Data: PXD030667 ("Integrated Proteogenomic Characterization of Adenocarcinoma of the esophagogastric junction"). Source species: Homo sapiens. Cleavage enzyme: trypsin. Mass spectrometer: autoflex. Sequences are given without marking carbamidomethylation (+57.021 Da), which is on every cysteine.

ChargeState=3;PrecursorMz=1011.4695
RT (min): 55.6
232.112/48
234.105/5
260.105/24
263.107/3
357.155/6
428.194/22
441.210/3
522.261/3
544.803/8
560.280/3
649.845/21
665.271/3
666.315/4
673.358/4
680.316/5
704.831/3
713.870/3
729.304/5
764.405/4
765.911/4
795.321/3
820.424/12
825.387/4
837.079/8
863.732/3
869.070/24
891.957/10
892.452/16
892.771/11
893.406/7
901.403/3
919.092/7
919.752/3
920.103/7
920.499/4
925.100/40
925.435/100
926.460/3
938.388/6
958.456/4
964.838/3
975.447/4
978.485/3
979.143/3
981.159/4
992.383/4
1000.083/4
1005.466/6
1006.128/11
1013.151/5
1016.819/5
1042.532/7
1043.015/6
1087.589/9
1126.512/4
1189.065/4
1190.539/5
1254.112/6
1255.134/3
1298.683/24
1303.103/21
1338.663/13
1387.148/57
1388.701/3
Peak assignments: 560.280 -> y4 | 673.358 -> y5 | 820.424 -> y6 | 1087.589 -> y9 | 1298.683 -> y11 | 649.845 -> y11 2+ | 713.870 -> y12 2+ | 764.405 -> y13 2+ | 891.957 -> y16 2+ | 975.447 -> y17 2+ | 1126.512 -> y21 2+ | 1190.539 -> y23 2+ | 1303.103 -> y26 2+ | 1387.148 -> y28 2+ | 925.100 -> y28 3+ | 260.105 -> b2 | 357.155 -> b3 | 428.194 -> b4 | 926.460 -> y17-H3PO4 2+ | 1254.112 -> y26-H3PO4 2+ | 232.112 -> a2 | 1005.466 -> prec-H2O 3+ | 441.210 -> int. TQPN | 892.452 -> y16 2+ M+1 | 925.435 -> y28 3+ M+1
Match: CVPAPGAGASGGTS[+79.9663]PSATQPNPAVFIFEHK
Probability: 0.80
Alternatives: CVPAPGAGAS[+79.9663]GGTSPSATQPNPAVFIFEHK, 0.15
The site of the modification is ambiguous.
Organism: Homo sapiens